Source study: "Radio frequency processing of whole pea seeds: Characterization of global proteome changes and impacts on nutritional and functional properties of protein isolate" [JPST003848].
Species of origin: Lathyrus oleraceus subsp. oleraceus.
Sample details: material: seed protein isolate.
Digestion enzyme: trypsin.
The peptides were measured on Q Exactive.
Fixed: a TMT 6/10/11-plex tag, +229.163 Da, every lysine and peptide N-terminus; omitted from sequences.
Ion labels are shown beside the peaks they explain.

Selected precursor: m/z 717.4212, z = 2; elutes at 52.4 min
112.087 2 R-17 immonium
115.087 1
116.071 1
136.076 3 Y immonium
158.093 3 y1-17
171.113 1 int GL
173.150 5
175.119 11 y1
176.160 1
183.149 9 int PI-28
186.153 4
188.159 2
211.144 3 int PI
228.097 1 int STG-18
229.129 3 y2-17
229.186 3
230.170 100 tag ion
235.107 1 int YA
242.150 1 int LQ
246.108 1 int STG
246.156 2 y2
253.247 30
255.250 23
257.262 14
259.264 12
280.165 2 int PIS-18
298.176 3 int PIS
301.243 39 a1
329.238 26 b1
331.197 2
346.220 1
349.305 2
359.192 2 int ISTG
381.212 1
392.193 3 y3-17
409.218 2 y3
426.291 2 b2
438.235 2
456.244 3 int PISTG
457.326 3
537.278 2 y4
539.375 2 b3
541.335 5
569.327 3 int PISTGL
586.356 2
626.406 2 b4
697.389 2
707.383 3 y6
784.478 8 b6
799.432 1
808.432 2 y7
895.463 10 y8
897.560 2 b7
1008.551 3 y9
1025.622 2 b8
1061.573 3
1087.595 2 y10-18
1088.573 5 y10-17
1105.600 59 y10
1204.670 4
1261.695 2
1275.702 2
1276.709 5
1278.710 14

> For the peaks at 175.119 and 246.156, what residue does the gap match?
The difference is 71.037, which corresponds to alanine (A), residue mass 71.037.

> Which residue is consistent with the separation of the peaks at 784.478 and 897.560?
The gap comes to 113.082. The residue that fits is leucine or isoleucine (L/I), residue mass 113.084.

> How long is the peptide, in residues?
11 residues in total.

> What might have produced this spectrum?
* VPISTGLQYAR: firm, 99%

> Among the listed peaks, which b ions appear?
b1, b2, b3, b4, b6, b7 and b8.